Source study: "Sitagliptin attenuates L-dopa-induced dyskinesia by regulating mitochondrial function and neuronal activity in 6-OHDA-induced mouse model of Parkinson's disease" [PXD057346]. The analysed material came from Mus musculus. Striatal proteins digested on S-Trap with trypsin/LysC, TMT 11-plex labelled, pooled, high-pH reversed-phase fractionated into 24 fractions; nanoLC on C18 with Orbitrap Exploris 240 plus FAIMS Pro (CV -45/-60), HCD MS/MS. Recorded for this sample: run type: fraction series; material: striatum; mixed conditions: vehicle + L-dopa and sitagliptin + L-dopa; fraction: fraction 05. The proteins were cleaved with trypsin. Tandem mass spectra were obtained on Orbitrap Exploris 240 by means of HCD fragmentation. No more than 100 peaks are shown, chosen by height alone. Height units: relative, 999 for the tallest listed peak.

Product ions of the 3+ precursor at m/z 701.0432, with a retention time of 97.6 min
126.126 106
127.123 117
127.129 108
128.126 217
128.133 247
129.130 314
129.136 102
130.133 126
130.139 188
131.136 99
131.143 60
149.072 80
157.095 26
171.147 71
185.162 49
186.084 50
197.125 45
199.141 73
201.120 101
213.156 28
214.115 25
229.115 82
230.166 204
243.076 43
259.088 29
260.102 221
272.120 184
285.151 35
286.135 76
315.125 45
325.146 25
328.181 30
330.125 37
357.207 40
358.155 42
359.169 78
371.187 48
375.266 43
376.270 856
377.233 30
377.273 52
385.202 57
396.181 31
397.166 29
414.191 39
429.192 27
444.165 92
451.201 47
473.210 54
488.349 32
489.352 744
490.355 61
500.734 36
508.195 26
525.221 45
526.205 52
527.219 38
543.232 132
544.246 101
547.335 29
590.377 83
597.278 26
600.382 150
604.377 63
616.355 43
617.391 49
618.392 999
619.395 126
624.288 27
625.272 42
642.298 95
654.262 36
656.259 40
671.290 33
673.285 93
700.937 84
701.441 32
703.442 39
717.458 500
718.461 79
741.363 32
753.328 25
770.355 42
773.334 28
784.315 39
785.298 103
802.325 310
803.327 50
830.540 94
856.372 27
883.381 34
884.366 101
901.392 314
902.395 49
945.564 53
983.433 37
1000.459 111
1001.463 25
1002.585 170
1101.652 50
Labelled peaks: 618.392 y3, 376.270 y1, 489.352 y2, 717.458 y4, 129.130 reporter ion, 901.392 b8, 802.325 b7, 128.133 reporter ion, 260.102 b2, 128.126 reporter ion, 230.166 tag ion, 130.139 reporter ion, 272.120 int VGD, 1002.585 y7, 600.382 y3-H2O, 130.133 reporter ion, 619.395 y3 isotope, 127.123 reporter ion, 1000.459 b9, 127.129 reporter ion, 126.126 reporter ion, 785.298 b7-NH3, 129.136 reporter ion, 884.366 b8-NH3, 544.246 b5, 201.120 int EV-CO, 131.136 reporter ion, 830.540 y5, 673.285 b6, 444.165 int NAEE, 229.115 int EV, 718.461 y4 isotope, 359.169 b3, 286.135 int GDL, 199.141 int VV, 171.147 int VV-CO, 490.355 y2 isotope, 131.143 reporter ion, 385.202 int VGDL, 473.210 b4, 945.564 y6, 377.273 y1 isotope, 186.084 int NA, 803.327 b7 isotope, 1101.652 y8, 902.395 b8 isotope, 185.162 int LV-CO, 371.187 int VVGD, 315.125 int NAE, 243.076 b2-NH3, 358.155 int EEV, 656.259 b6-NH3, 414.191 int VNAE, 784.315 b7-H2O, 527.219 b5-NH3, 330.125 int AEE, 983.433 b9-NH3, 285.151 int VNA, 883.381 b8-H2O, 328.181 int EVV, 259.088 int EE, 213.156 int LV, 429.192 int AEEV, 157.095 int VG, 214.115 int VN, 1001.463 b9 isotope
Likeliest peptide: MQVNAEEVVVGDLVEIK(tmt)
Certainty: high
Molecular formula: C89[13C]4H158N21[15N]O30S
Explained intensity: 85%
Bonds covered: 15 of 16
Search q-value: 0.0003
Protein match: Sodium/potassium-transporting ATPase subunit alpha-3 (Atp1a3, Q6PIC6)
Taxon: Mus musculus
Precursor neutral mass: 2100.108 Da